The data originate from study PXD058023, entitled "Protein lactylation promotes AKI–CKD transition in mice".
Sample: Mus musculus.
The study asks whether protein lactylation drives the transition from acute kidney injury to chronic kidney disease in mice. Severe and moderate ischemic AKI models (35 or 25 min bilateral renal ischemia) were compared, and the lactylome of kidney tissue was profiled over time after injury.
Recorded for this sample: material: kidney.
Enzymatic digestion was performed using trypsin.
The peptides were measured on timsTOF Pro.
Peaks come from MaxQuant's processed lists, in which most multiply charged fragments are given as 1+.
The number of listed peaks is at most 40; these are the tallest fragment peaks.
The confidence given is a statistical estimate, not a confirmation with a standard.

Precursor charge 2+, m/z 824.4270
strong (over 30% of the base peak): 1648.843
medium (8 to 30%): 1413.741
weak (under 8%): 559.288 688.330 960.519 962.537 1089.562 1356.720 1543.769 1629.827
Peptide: AYGPGIEPTGNMVK(hib)K
Posterior probability: 0.35
Matched peaks: y13 = 1413.741 | y12 = 1356.720 | y8 = 960.519 | y9 = 1089.562 | b6 = 559.288 | b7 = 688.330